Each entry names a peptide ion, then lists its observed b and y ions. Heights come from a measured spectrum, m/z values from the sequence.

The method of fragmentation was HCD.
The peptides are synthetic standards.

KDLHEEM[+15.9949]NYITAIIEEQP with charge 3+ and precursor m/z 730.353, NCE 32
116.071|100 <y_1>;244.129|13 <y_2>;
312.161|2 <b_5^2>;357.213|6 <b_3>;
373.172|3 <y_3>;507.221|3 <b_8^2>;
588.753|20 <b_9^2>;645.295|13 <b_10^2>;
695.819|19 <b_11^2>;752.357|4 <b_6>;
787.880|28 <b_13^2>;844.422|7 <b_14^2>;
908.943|4 <b_15^2>;1289.583|4 <b_10>

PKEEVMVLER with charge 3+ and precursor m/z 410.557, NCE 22
175.119|6 <y_1>;209.126|8 <y_3^2>;
226.155|3 <b_2>;242.624|1 <b_4^2>;
258.661|16 <y_4^2>;292.158|13 <b_5^2>;
304.162|21 <y_2>;324.181|13 <y_5^2>;
355.198|1 <b_3>;357.678|15 <b_6^2>;
407.212|9 <b_7^2>;417.246|100 <y_3>;
463.754|1 <b_8^2>;484.240|4 <b_4>;
516.314|85 <y_4>;566.805|3 <y_9^2>;
583.309|19 <b_5>;647.354|21 <y_5>;
714.349|31 <b_6>;813.417|6 <b_7>;
926.502|1 <b_8>

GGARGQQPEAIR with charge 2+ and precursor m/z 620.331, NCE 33
175.119|100 <y_1>;186.087|9 <b_3>;
288.203|9 <y_2>;342.188|29 <b_4>;
359.240|69 <y_3>;376.694|3 <b_8^2>;
399.210|9 <b_5>;441.215|21 <b_9^2>;
476.733|29 <b_10^2>;488.283|3 <y_4>;
527.268|15 <b_6>;527.791|3 <y_9^2>;
533.275|4 <b_11^2>;563.310|9 <y_10^2>;
585.336|82 <y_5>;655.327|67 <b_7>;
713.394|30 <y_6>;841.453|15 <y_7>;
881.422|75 <b_9>;898.474|79 <y_8>;
952.460|43 <b_10>;1065.544|48 <b_11>

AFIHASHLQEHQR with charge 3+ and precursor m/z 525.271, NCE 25
219.113|29 <b_2>;303.178|3 <y_2>;
405.714|18 <y_6^2>;439.238|4 <b_8^2>;
440.236|4 <y_3>;469.256|9 <b_4>;
503.267|11 <b_9^2>;517.760|12 <y_8^2>;
553.279|45 <y_9^2>;567.788|7 <b_10^2>;
569.279|10 <y_4>;621.808|100 <y_10^2>;
678.350|69 <y_11^2>;697.338|12 <y_5>;
764.384|9 <b_7>

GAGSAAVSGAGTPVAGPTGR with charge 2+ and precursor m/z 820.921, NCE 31
129.066|1 <b_2>;175.119|2 <y_1>;
186.087|2 <b_3>;232.140|2 <y_2>;
273.119|6 <b_4>;344.156|15 <b_5>;
415.194|29 <b_6>;430.241|6 <y_4>;
487.262|17 <y_5>;514.262|13 <b_7>;
558.299|14 <y_6>;601.294|5 <b_8>;
658.315|3 <b_9>;729.353|5 <b_10>;
754.421|40 <y_8>;786.374|2 <b_11>;
855.468|10 <y_9>;887.422|4 <b_12>;
912.490|35 <y_10>;983.527|12 <y_11>;
1040.548|41 <y_12>;1083.543|2 <b_14>;
1127.580|100 <y_13>;1226.649|31 <y_14>;
1297.686|14 <y_15>;1368.723|2 <y_16>

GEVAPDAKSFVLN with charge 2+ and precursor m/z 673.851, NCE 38
133.061|14 <y_1>;187.071|100 <b_2>;
246.145|8 <y_2>;286.140|85 <b_3>;
357.177|9 <b_4>;454.230|2 <b_5>;
495.766|1 <y_9^2>;501.748|1 <b_10^2>;
569.257|1 <b_6>;640.294|2 <b_7>;
707.409|2 <y_6>;768.389|1 <b_8>;
778.446|3 <y_7>;855.421|2 <b_9>;
893.473|2 <y_8>;990.525|8 <y_9>;
1002.489|5 <b_10>;1061.563|1 <y_10>;
1101.557|3 <b_11>

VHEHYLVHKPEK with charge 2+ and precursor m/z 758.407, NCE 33
147.113|9 <y_1>;237.135|51 <b_2>;
366.177|38 <b_3>;373.208|100 <y_3>;
501.303|21 <y_4>;503.236|6 <b_4>;
572.307|13 <b_9^2>;638.362|12 <y_5>;
640.343|11 <y_10^2>;666.299|18 <b_5>;
685.354|8 <b_11^2>;708.873|31 <y_11^2>;
779.383|21 <b_6>;850.515|12 <y_7>;
878.452|26 <b_7>;1013.578|10 <y_8>;
1015.511|13 <b_8>;1143.606|28 <b_9>;
1150.637|23 <y_9>;1279.679|18 <y_10>

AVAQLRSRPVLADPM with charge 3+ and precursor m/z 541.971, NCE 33
150.058|2 <y_1>;171.113|2 <b_2>;
242.150|1 <b_3>;247.111|23 <y_2>;
362.138|1 <y_3>;370.208|1 <b_4>;
441.767|1 <b_8^2>;539.828|1 <b_10^2>;
596.370|2 <b_11^2>;631.888|7 <b_12^2>;
689.402|100 <b_13^2>;727.401|3 <y_13^2>;
737.928|6 <b_14^2>;776.935|1 <y_14^2>

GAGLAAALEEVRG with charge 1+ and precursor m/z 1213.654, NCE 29
232.140|11 <y_2>;331.209|100 <y_3>;
370.208|8 <b_5>;441.246|14 <b_6>;
460.251|43 <y_4>;512.283|23 <b_7>;
625.367|13 <b_8>;702.378|10 <y_6>;
754.409|12 <b_9>;773.415|9 <y_7>;
883.452|22 <b_10>;982.520|12 <b_11>;
1085.595|11 <y_11>;1138.621|53 <b_12>;
1156.632|18 <y_12>

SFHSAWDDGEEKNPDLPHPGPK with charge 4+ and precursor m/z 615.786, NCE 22
147.113|11 <y_1>;301.187|8 <y_3>;
316.679|41 <y_6^2>;372.167|11 <b_3>;
373.221|46 <y_7^2>;398.240|15 <y_4>;
416.175|12 <b_7^2>;473.688|9 <b_8^2>;
479.261|12 <y_9^2>;505.591|25 <y_14^3>;
543.934|20 <y_15^3>;572.569|18 <b_15^3>;
600.330|11 <y_11^2>;632.352|73 <y_6>;
688.301|16 <b_18^3>;695.289|14 <b_12^2>;
696.992|18 <y_19^3>;742.679|28 <y_20^3>;
745.436|12 <y_7>;757.884|15 <y_14^2>;
815.397|21 <y_15^2>;831.342|8 <b_7>;
858.350|100 <b_15^2>;872.910|13 <y_16^2>;
914.892|26 <b_16^2>;946.369|12 <b_8>

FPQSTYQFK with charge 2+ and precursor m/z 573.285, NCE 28
147.113|5 <y_1>;245.128|8 <b_2>;
294.181|7 <y_2>;373.187|4 <b_3>;
422.240|2 <y_3>;451.224|3 <y_7^2>;
460.219|2 <b_4>;499.751|100 <y_8^2>;
561.267|1 <b_5>;585.303|4 <y_4>;
686.351|5 <y_5>;724.330|1 <b_6>;
773.383|28 <y_6>;852.389|3 <b_7>;
901.441|23 <y_7>;998.494|7 <y_8>

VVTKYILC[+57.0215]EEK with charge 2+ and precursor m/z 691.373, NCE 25
147.113|12 <y_1>;199.144|26 <b_2>;
276.155|16 <y_2>;300.192|9 <b_3>;
405.198|7 <y_3>;428.287|7 <b_4>;
541.781|17 <y_8^2>;565.229|17 <y_4>;
591.350|12 <b_5>;592.305|100 <y_9^2>;
641.839|18 <y_10^2>;678.313|17 <y_5>;
704.434|12 <b_6>;791.397|25 <y_6>;
817.518|9 <b_7>;954.460|76 <y_7>;
977.549|3 <b_8>;1082.555|17 <y_8>;
1106.591|9 <b_9>;1183.603|44 <y_9>;
1235.634|6 <b_10>

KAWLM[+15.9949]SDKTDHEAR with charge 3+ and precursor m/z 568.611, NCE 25
175.119|8 <y_1>;200.139|15 <b_2>;
246.156|40 <y_2>;256.632|19 <y_4^2>;
314.146|3 <y_5^2>;364.670|19 <y_6^2>;
375.199|5 <y_3>;386.219|9 <b_3>;
428.717|38 <y_7^2>;512.258|34 <y_4>;
529.747|6 <y_9^2>;539.273|9 <b_9^2>;
596.787|36 <b_10^2>;603.264|15 <y_10^2>;
627.284|11 <y_5>;646.338|4 <b_5>;
659.806|24 <y_11^2>;665.316|7 <b_11^2>;
728.332|13 <y_6>;729.838|28 <b_12^2>;
752.846|69 <y_12^2>;765.356|8 <b_13^2>;
788.365|100 <y_13^2>;848.397|16 <b_7>